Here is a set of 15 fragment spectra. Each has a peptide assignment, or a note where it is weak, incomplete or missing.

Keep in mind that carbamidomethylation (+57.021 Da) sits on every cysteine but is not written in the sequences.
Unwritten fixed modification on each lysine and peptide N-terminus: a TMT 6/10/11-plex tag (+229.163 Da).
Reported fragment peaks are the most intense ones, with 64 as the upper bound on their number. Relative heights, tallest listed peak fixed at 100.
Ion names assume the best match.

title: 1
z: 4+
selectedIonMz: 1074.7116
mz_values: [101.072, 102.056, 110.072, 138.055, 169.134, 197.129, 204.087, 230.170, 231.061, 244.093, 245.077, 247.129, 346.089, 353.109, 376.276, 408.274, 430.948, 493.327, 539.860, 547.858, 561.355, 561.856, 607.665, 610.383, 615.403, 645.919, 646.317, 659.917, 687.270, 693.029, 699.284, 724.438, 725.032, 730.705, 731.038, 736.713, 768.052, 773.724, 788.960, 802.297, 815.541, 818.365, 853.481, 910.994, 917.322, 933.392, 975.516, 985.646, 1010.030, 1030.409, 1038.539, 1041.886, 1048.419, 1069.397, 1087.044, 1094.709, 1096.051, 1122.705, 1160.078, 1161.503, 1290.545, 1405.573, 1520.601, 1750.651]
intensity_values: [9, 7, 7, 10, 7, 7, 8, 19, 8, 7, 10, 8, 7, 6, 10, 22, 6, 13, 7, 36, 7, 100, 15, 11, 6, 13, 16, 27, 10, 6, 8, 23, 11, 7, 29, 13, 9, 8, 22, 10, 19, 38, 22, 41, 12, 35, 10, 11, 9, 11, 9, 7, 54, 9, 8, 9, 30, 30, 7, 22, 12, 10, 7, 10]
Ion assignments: 247.129: y2, 646.317: y5, 818.365: y7, 933.392: y8, 1048.419: y9, 1161.503: y10, 1290.545: y11, 1405.573: y12, 1520.601: y13, 1750.651: y15, 815.541: b3, 408.274: b3^2, 985.646: b5, 493.327: b5^2, 1122.705: b6, 561.856: b6^2, 610.383: b7^2, 659.917: b8^2, 724.438: b9^2, 788.960: b10^2, 853.481: b11^2, 910.994: b12^2, 607.665: b12^3, 975.516: b13^2, 1030.409: y9-H2O, 1010.030: b14-H3PO4^2, 1038.539: b15-H3PO4^2, 1096.051: b16-H3PO4^2, 1160.078: b17-H3PO4^2, 1094.709: a6, 169.134: int PV-CO, 197.129: int PV, 231.061: int DD, 244.093: int DQ, 245.077: int ED, 346.089: int DDD, 699.284: int PVEEED, 101.072: imm Q, 102.056: imm E, 110.072: imm H, 230.170: cleaved tag
Peptide matches:
1. LKDLGHPVEEEDES(ph)GDQEDDDDELDDGDRDQDI | 0.99
Mods: phosphorylation on S14 | Elemental formula: C165[13C]8H266N43[15N]2O80P | Intensity explained: 75% | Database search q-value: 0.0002 | Species: Rattus norvegicus

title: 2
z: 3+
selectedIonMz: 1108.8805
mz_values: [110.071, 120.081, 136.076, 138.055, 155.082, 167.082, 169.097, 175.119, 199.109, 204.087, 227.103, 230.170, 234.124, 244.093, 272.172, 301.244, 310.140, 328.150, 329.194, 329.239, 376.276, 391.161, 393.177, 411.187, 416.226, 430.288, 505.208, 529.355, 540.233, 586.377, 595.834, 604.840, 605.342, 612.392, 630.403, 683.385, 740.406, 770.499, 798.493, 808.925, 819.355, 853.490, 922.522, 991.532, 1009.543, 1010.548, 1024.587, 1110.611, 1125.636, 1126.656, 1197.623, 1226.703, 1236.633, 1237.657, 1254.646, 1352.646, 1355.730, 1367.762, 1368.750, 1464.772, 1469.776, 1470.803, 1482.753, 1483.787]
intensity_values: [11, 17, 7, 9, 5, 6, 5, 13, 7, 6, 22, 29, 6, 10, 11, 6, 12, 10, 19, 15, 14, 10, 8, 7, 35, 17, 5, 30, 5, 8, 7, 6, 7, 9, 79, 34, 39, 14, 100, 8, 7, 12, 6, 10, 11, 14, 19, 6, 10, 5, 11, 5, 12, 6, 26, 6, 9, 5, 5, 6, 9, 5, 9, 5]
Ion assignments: 175.119: y1, 272.172: y2, 329.194: y3, 416.226: y4, 683.385: y7, 740.406: y8, 853.490: y9, 329.239: b1, 430.288: b2, 529.355: b3, 630.403: b4, 798.493: b6, 1024.587: b8, 1125.636: b9, 1355.730: b11, 1469.776: b12, 1009.543: y11-H3PO4, 1197.623: y13-H3PO4, 1254.646: y14-H3PO4, 1482.753: y16-H3PO4, 612.392: b4-H2O, 301.244: a1, 770.499: a6, 155.082: int GP, 169.097: int PA, 199.109: int TP, 227.103: int PE, 244.093: int EN, 310.140: int PET-H2O, 328.150: int PET, 391.161: int ENF, 505.208: int NFQD, 120.081: imm F, 230.170: cleaved tag
Peptide matches:
1. VTVTPAPETTENFQDLGSTSS(ph)LGPGISGPR | 0.80
2. VTVTPAPETTENFQDLGSTS(ph)SLGPGISGPR | 0.15
Species: Rattus norvegicus

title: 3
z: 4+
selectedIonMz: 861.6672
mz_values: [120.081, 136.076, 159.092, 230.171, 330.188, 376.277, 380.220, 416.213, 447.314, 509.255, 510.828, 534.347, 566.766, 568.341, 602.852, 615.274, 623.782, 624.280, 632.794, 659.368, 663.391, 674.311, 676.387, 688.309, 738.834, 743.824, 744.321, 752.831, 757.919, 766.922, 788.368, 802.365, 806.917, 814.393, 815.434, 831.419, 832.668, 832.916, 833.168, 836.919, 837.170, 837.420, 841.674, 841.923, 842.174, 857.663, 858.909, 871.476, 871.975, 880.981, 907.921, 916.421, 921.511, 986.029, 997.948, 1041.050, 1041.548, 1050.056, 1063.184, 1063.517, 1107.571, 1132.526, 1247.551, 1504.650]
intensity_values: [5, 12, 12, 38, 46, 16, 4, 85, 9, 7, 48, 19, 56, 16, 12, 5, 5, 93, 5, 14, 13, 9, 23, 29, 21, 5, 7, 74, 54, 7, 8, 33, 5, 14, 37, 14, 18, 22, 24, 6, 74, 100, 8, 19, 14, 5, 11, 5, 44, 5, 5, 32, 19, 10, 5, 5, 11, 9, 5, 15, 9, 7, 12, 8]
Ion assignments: 376.277: y1, 447.314: y2, 534.347: y3, 663.391: y4, 510.828: y5^2, 568.341: y6^2, 659.368: b4, 330.188: b4^2, 831.419: b6, 416.213: b6^2, 509.255: b7^2, 1132.526: b8, 566.766: b8^2, 1247.551: b9, 624.280: b9^2, 688.309: b10^2, 1504.650: b11, 752.831: b11^2, 802.365: b12^2, 858.909: b13^2, 916.421: b14^2, 997.948: b15^2, 602.852: y7-H3PO4^2, 676.387: y8-H3PO4^2, 757.919: y9-H3PO4^2, 815.434: y10-H3PO4^2, 871.975: y11-H3PO4^2, 921.511: y12-H3PO4^2, 986.029: y13-H3PO4^2, 1050.056: y14-H3PO4^2, 1107.571: y15-H3PO4^2, 814.393: b6-NH3, 615.274: b9-H2O^2, 743.824: b11-H2O^2, 744.321: b11-NH3^2, 837.170: parent-H3PO4^4, 120.081: imm F, 136.076: imm Y, 159.092: imm W, 230.171: cleaved tag, 837.420: parent-H3PO4^4 iso1
Peptide matches:
1. GRTDGDWDDQEVLDYFS(ph)DKESAK | 0.99
Mods: phosphorylation on S17 | Elemental formula: C138[13C]12H227N33[15N]3O54P | Intensity explained: 83% | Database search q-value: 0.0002

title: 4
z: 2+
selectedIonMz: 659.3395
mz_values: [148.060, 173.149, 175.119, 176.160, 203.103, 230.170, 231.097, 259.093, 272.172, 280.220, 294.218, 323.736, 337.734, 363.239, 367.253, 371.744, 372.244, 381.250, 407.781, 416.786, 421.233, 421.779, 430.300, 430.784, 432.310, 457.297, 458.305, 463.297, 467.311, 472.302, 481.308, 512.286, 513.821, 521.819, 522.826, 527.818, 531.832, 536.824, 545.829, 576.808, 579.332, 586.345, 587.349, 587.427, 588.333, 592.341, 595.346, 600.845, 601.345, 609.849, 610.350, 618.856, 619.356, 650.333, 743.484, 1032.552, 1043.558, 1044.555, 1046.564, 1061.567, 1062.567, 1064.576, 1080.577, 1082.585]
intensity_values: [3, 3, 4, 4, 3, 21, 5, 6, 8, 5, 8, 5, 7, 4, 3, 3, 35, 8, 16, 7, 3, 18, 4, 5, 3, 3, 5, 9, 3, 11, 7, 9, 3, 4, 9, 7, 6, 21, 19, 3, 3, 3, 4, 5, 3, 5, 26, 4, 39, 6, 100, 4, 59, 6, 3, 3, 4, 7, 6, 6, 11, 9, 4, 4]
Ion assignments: 148.060: y1, 587.427: b1, 259.093: y2-H2O, 743.484: b3-H3PO4, 421.779: b4-H3PO4^2, 472.302: b5-H3PO4^2, 512.286: b5-H2O^2, 536.824: b6-H3PO4^2, 576.808: b6-H2O^2, 610.350: parent-H3PO4^2, 650.333: parent-H2O^2, 230.170: cleaved tag
Peptide matches:
1. KSS(ph)VTEE | 0.90
Mods: phosphorylation on S3 | Elemental formula: C47[13C]8H95N10[15N]2O22P | Intensity explained: 33%

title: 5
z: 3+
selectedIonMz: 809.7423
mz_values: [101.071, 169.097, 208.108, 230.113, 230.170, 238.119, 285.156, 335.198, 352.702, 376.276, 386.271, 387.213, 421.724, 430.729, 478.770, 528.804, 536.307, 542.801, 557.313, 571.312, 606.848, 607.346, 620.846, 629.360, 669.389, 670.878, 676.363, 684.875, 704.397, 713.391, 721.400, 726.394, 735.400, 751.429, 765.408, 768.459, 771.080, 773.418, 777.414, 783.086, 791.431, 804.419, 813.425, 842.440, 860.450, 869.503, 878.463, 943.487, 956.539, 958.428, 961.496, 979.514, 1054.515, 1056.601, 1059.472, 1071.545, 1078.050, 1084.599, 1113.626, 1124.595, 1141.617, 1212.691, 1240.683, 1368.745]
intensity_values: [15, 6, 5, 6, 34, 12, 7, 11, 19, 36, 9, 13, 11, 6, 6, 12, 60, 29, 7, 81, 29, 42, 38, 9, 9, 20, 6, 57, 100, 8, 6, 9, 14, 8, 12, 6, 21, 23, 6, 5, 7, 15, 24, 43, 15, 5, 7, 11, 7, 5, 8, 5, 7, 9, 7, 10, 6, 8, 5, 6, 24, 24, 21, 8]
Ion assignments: 376.276: y1, 536.307: y2, 607.346: y3, 704.397: y4, 352.702: y4^2, 958.428: y6, 1059.472: y7, 386.271: b1, 669.389: b4, 335.198: b4^2, 768.459: b5, 869.503: b6, 956.539: b7, 478.770: b7^2, 1084.599: b8, 542.801: b8^2, 1141.617: b9, 571.312: b9^2, 1240.683: b10, 620.846: b10^2, 1368.745: b11, 684.875: b11^2, 735.400: b12^2, 773.418: y5-H3PO4, 387.213: y5-H3PO4^2, 860.450: y6-H3PO4, 430.729: y6-H3PO4^2, 961.496: y7-H3PO4, 751.429: b5-NH3, 1124.595: b9-NH3, 676.363: b11-NH3^2, 726.394: b12-H2O^2, 813.425: b14-H3PO4^2, 1056.601: a8, 1113.626: a9, 1212.691: a10, 169.097: int PA, 230.113: int QT, 285.156: int QGV, 101.071: imm Q, 230.170: cleaved tag
Peptide matches:
1. RGPEVTSQGVQTSS(ph)PACK | 0.90
2. RGPEVTSQGVQTS(ph)SPACK | 0.05
Mods: phosphorylation on S14 | Elemental formula: C92[13C]8H170N27[15N]2O36PS | Intensity explained: 75% | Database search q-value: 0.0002

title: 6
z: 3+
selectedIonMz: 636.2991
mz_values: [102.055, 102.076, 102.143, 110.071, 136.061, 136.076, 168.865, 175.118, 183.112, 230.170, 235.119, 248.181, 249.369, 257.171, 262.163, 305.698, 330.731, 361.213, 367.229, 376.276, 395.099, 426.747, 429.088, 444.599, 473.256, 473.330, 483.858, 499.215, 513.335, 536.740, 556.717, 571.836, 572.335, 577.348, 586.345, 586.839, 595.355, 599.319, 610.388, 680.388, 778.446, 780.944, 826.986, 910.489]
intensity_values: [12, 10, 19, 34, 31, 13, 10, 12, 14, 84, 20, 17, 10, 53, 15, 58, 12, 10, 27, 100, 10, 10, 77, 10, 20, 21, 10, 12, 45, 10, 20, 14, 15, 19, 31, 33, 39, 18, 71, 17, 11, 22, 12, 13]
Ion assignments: 376.276: y1, 513.335: y2, 257.171: y2^2, 610.388: y3, 305.698: y3^2, 426.747: y6^2, 367.229: b1, 556.717: b7^2, 361.213: y4-NH3^2, 778.446: y5-NH3, 599.319: b3-H3PO4, 235.119: int PH, 102.055: imm E, 110.071: imm H, 136.076: imm Y, 230.170: cleaved tag
Peptide matches:
1. HS(ph)YENDGGQPHK | 0.70
2. HSY(ph)ENDGGQPHK | 0.25
Species: Rattus norvegicus

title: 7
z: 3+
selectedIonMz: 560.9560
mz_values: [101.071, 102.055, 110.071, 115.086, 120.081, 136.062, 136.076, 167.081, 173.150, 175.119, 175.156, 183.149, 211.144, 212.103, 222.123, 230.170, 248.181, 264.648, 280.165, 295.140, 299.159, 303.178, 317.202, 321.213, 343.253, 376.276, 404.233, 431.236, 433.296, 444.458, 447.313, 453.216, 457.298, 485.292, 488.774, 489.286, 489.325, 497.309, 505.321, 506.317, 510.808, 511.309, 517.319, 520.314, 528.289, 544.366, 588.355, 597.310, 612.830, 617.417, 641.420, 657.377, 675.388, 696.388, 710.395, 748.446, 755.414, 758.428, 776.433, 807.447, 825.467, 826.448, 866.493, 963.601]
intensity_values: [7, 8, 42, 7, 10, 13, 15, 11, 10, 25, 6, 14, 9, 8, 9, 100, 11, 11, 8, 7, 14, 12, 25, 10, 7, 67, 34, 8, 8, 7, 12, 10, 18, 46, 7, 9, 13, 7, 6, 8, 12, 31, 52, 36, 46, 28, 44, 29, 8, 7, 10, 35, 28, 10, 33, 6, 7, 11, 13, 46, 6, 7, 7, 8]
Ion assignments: 175.119: y1, 303.178: y3, 431.236: y4, 528.289: y5, 264.648: y5^2, 453.216: y8^2, 317.202: b1, 404.233: b2, 517.319: b3, 588.355: b4, 675.388: b5, 776.433: b6, 597.310: y6-H3PO4, 299.159: y6-H3PO4^2, 710.395: y7-H3PO4, 807.447: y8-H3PO4, 657.377: b5-H2O, 758.428: b6-H2O, 489.325: a3, 183.149: int PL-CO, 211.144: int PL, 101.071: imm Q, 230.170: cleaved tag
Peptide matches:
1. SSIASTPLS(ph)PQAGR | 0.99
Mods: phosphorylation on S9 | Elemental formula: C65[13C]4H119N19[15N]O26P | Intensity explained: 53% | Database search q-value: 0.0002 | Species: Rattus norvegicus

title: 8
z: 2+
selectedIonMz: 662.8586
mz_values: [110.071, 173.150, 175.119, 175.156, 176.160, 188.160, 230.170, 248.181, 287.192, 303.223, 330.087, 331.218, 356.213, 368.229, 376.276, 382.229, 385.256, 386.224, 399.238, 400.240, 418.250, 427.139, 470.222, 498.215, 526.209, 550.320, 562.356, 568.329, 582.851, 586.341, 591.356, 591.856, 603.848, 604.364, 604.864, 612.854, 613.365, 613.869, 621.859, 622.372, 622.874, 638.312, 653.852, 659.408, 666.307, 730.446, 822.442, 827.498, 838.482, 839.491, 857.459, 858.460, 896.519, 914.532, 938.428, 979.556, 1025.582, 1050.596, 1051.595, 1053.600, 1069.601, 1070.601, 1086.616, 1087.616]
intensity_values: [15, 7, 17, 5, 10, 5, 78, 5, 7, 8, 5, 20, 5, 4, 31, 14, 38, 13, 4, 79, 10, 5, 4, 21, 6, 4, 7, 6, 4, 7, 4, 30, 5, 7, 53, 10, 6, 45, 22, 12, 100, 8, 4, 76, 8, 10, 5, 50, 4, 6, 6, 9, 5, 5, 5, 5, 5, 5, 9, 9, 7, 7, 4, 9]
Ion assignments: 376.276: y1, 562.356: y2, 659.408: y3, 730.446: y4, 827.498: y5, 331.218: b1, 498.215: b2, 666.307: b4, 896.519: y6-H3PO4, 400.240: b2-H3PO4, 568.329: b4-H3PO4, 303.223: a1, 470.222: a2, 638.312: a4, 613.869: parent-H3PO4^2, 653.852: parent-H2O^2, 230.170: cleaved tag
Peptide matches:
1. TS(ph)PAPWK | 0.99
Mods: phosphorylation on S2 | Elemental formula: C53[13C]8H96N11[15N]2O17P | Intensity explained: 46%

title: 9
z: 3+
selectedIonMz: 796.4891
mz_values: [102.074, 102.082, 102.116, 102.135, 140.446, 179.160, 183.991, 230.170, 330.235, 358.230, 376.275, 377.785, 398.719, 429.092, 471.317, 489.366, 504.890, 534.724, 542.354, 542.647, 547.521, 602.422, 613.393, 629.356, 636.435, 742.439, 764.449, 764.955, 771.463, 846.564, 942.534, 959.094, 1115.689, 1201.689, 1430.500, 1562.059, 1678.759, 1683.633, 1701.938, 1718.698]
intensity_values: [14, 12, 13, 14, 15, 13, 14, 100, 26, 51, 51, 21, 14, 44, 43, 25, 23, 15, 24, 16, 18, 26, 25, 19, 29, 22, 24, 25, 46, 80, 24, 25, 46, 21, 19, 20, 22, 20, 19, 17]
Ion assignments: 376.275: y1, 489.366: y2, 636.435: y3, 846.564: y5, 602.422: y6^2, 959.094: y13^2, 358.230: b1, 471.317: b2, 542.354: b3, 613.393: b4, 742.439: b5, 942.534: b7, 771.463: b10^2, 330.235: a1, 230.170: cleaved tag
Peptide matches:
1. QLAAEAEELKPLFLK | 0.99
Mods: only the fixed ones | Elemental formula: C103[13C]12H190N21[15N]3O29 | Intensity explained: 54% | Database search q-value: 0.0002 | Species: Rattus norvegicus

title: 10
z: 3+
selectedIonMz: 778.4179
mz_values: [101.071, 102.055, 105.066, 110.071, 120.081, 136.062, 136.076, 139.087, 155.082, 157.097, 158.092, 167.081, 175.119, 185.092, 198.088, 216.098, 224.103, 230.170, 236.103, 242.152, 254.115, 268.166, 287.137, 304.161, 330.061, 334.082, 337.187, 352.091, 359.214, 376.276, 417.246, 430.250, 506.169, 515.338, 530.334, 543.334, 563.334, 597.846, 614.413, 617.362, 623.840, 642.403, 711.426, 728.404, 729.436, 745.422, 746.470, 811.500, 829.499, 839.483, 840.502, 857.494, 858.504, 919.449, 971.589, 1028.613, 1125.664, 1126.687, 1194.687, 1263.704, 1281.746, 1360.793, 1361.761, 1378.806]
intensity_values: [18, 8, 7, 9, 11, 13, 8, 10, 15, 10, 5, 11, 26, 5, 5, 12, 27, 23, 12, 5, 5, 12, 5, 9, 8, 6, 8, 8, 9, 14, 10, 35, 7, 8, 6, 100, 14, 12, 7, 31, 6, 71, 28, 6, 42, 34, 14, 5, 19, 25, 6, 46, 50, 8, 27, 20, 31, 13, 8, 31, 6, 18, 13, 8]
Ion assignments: 175.119: y1, 304.161: y2, 417.246: y3, 530.334: y4, 617.362: y5, 745.422: y6, 858.504: y7, 971.589: y8, 1028.613: y9, 1125.664: y10, 563.334: y10^2, 359.214: b1, 430.250: b2, 543.334: b3, 642.403: b4, 729.436: b5, 857.494: b6, 158.092: y1-NH3, 287.137: y2-NH3, 840.502: y7-H2O, 1194.687: y11-H3PO4, 597.846: y11-H3PO4^2, 711.426: b5-H2O, 839.483: b6-H2O, 515.338: a3, 829.499: a6, 155.082: int PG, 157.097: int PS-CO, 167.081: int PS-H2O, 185.092: int PS, 198.088: int SQ-H2O, 216.098: int SQ, 242.152: int LQ, 268.166: int PGL, 334.082: int PSS(ph)-H2O, 352.091: int PSS(ph), 506.169: int PSS(ph)PG, 101.071: imm Q, 102.055: imm E, 230.170: cleaved tag
Peptide matches:
1. EALVSQPSS(ph)PGLLQSLLER | 0.95
Mods: phosphorylation on S9 | Elemental formula: C96[13C]4H171N25[15N]O35P | Intensity explained: 75% | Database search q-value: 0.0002

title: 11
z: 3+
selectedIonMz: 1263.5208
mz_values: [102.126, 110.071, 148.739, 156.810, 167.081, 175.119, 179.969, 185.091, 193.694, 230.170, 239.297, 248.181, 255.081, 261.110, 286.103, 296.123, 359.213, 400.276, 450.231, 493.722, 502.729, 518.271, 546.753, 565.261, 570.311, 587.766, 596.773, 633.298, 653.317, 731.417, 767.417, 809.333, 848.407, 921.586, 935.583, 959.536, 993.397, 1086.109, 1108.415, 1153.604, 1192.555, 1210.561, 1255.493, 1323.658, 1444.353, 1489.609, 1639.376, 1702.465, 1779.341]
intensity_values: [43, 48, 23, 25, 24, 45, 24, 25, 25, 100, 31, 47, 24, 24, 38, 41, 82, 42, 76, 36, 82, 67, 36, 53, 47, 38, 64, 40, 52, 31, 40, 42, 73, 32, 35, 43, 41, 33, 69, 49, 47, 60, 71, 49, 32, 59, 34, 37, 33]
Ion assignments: 175.119: y1, 450.231: y4, 565.261: y5, 809.333: y7, 359.213: b1, 570.311: b4, 848.407: b6, 1210.561: b10, 1323.658: b11, 993.397: y9-H3PO4, 1108.415: y10-H3PO4, 1255.493: y11-H3PO4, 1489.609: y13-H3PO4, 1192.555: b10-H2O, 230.170: cleaved tag
Peptide matches:
1. EPGGYDSSSTLMSSELETTSFFDS(ph)DEDDSTSR | 0.80
2. anything else | 0.20

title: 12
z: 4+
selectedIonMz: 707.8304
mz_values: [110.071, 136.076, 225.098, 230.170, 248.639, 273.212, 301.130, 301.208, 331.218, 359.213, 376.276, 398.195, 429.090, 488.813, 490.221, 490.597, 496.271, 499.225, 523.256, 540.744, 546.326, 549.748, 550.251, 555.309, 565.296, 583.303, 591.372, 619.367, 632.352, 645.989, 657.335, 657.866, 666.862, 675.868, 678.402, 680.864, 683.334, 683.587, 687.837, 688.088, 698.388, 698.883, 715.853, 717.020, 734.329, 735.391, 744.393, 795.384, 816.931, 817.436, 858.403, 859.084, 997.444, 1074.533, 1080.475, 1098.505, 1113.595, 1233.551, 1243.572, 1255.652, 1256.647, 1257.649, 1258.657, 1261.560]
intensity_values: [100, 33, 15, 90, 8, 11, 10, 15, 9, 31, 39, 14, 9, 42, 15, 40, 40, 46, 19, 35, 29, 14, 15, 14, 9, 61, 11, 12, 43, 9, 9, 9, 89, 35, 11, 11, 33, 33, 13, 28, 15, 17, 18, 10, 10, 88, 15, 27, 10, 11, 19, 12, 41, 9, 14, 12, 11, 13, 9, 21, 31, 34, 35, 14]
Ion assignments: 376.276: y1, 619.367: y3, 488.813: y4^2, 546.326: y5^2, 632.352: y7^2, 715.853: y8^2, 523.256: y9^3, 359.213: b1, 496.271: b2, 248.639: b2^2, 583.303: b3, 795.384: b5, 398.195: b5^2, 997.444: b7, 499.225: b7^2, 549.748: b8^2, 1261.560: b9, 666.862: y8-H3PO4^2, 735.391: y9-H3PO4^2, 816.931: y10-H3PO4^2, 565.296: b3-H2O, 490.221: b7-H2O^2, 1080.475: b8-H2O, 540.744: b8-H2O^2, 734.329: b11-H3PO4^2, 331.218: a1, 555.309: a3, 1233.551: a9, 683.334: parent-H3PO4^4, 225.098: int HS, 301.130: int YH, 110.071: imm H, 136.076: imm Y, 230.170: cleaved tag, 550.251: b8^2 iso1, 683.587: parent-H3PO4^4 iso1, 817.436: y10-H3PO4^2 iso1
Peptide matches:
1. EHSPDSDTYHS(ph)GDDKNEK | 0.99
Mods: phosphorylation on S11 | Elemental formula: C107[13C]12H182N28[15N]3O46P | Intensity explained: 71% | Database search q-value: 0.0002 | Species: Rattus norvegicus

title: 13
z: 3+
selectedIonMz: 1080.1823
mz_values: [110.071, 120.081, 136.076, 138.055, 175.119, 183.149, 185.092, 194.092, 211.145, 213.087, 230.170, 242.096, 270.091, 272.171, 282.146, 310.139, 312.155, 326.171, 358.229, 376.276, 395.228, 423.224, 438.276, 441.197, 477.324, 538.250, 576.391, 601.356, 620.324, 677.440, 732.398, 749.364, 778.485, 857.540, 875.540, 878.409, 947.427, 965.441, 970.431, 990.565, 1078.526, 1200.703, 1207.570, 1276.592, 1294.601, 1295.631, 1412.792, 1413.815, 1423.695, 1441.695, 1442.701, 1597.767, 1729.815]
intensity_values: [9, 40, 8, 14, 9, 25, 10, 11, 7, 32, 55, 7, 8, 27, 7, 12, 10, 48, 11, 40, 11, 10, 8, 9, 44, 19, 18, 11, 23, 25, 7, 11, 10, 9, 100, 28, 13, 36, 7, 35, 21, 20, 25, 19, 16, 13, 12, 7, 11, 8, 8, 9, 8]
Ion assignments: 376.276: y1, 477.324: y2, 576.391: y3, 677.440: y4, 778.485: y5, 875.540: y6, 438.276: y6^2, 990.565: y7, 1200.703: y9, 1412.792: y11, 358.229: b1, 620.324: b3, 749.364: b4, 878.409: b5, 965.441: b6, 1078.526: b7, 1207.570: b8, 1294.601: b9, 947.427: b6-H2O, 1276.592: b9-H2O, 183.149: int PI-CO, 185.092: int PD-CO, 211.145: int PI, 213.087: int PD, 310.139: int PDP, 326.171: int DPI, 423.224: int PDPI, 441.197: int DPID, 538.250: int PDPID, 120.081: imm F, 230.170: cleaved tag
Peptide matches:
1. QFDEESLESFS(ph)SMPDPIDPTTVTK | 0.50
2. QFDEESLESFSS(ph)MPDPIDPTTVTK | 0.45
Species: Rattus norvegicus

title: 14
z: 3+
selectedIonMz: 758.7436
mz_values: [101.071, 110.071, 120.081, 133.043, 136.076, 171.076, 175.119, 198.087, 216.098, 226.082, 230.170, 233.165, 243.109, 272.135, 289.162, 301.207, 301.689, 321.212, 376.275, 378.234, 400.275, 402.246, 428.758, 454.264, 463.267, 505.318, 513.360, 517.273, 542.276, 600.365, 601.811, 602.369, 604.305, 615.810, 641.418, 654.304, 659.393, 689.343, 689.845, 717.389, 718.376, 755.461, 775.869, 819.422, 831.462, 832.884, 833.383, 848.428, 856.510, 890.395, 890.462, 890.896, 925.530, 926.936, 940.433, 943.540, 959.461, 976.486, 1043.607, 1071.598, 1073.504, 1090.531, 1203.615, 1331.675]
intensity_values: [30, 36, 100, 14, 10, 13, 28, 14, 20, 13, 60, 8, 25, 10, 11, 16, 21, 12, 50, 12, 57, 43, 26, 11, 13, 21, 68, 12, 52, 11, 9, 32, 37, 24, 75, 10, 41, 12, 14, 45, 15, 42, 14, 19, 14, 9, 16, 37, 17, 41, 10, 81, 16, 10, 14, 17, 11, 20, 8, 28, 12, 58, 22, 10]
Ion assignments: 175.119: y1, 289.162: y2, 402.246: y3, 517.273: y4, 604.305: y5, 717.389: y6, 848.428: y7, 976.486: y8, 1090.531: y9, 1203.615: y10, 1331.675: y11, 301.207: b1, 400.275: b2, 513.360: b3, 641.418: b4, 755.461: b5, 856.510: b6, 943.540: b7, 1071.598: b8, 272.135: y2-NH3, 959.461: y8-NH3, 1073.504: y9-NH3, 925.530: b7-H2O, 1043.607: a8, 198.087: int NT-H2O, 216.098: int NT, 243.109: int QN, 101.071: imm Q, 230.170: cleaved tag
Peptide matches:
1. AVLQNTSQINQMLSDLNR | 0.99
Mods: only the fixed ones | Elemental formula: C92[13C]4H165N28[15N]O32S | Intensity explained: 51% | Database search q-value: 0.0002

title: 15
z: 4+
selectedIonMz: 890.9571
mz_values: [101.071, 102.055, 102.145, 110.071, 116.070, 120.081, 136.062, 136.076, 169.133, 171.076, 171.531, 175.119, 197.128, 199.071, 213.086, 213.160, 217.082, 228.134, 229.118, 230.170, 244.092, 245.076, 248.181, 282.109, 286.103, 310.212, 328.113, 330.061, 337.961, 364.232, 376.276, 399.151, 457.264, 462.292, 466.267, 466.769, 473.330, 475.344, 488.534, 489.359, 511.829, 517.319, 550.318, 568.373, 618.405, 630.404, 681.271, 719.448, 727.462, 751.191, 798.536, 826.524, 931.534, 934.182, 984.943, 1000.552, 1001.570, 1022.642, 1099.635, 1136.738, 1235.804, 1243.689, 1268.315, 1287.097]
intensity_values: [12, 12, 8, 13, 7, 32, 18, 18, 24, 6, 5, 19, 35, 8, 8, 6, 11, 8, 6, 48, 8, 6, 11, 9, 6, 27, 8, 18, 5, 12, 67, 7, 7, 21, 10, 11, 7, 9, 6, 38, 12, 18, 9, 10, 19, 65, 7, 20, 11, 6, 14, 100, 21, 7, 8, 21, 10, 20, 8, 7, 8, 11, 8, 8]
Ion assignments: 376.276: y1, 489.359: y2, 618.405: y3, 719.448: y4, 931.534: y6, 466.267: y6^2, 517.319: b3, 630.404: b4, 727.462: b5, 826.524: b6, 1022.642: b8, 457.264: y6-H2O^2, 1000.552: y7-H3PO4, 1099.635: y8-H3PO4, 550.318: y8-H3PO4^2, 1243.689: y10-H3PO4, 169.133: int PV-CO, 197.128: int PV, 199.071: int DT-H2O, 213.086: int PD, 213.160: int VL, 217.082: int DT, 229.118: int VE, 245.076: int ED, 310.212: int LPV, 102.055: imm E, 136.076: imm Y, 230.170: cleaved tag, 466.769: y6^2 iso1
Peptide matches:
1. SISLPVPVLVEDTSSSSEYGSVS(ph)PDTELK | 0.90
Mods: phosphorylation on S23 | Elemental formula: C147[13C]8H253N32[15N]2O58P | Intensity explained: 65%

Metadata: Species: Rattus norvegicus. Digestion of the proteins employed trypsin. The instrument was LTQ Orbitrap Elite.